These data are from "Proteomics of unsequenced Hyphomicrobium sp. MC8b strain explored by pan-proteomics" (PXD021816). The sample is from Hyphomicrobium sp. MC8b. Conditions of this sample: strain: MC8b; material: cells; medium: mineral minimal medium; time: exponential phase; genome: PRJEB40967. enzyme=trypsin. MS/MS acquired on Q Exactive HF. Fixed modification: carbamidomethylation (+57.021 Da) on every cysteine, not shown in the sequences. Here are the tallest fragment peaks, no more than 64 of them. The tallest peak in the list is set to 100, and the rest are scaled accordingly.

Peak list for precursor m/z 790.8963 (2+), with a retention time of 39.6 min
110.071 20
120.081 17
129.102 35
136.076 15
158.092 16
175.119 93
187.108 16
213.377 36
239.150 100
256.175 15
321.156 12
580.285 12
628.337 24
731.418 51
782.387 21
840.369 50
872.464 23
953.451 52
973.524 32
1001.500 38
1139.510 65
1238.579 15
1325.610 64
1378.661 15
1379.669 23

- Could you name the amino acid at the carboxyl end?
  R, that is, arginine.

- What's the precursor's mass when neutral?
  1579.778 Da, where the mass equals 2 times (m/z − 1.00728).

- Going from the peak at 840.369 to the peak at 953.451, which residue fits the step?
  Taking the difference yields 113.082, in agreement with leucine or isoleucine (L/I), residue mass 113.084.

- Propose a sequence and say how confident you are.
  * VRSVGELMENQYR (high, 99%)

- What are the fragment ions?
  175.119 (y1 +R) | 580.285 (y4 +NQY) | 840.369 (y6 +ME) | 953.451 (y7 +L) | 1139.510 (y9 +GE) | 1238.579 (y10 +V) | 1325.610 (y11 +S) | 256.175 (b2 +VR) | 628.337 (b6) | 872.464 (b8 +LM) | 1001.500 (b9 +E) | 158.092 (y1-NH3) | 321.156 (y2-NH3) | 239.150 (b2-NH3) | 782.387 (precursor-NH3²⁺) | 187.108 (int(SV)) | 136.076 (imm. Y)

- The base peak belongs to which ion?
  At m/z 239.150: b2-NH3, corresponding to the first 2 residues (VR), charge 1+ after loss of ammonia.

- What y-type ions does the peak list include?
  y1, y4, y6, y7, y9, y10 and y11.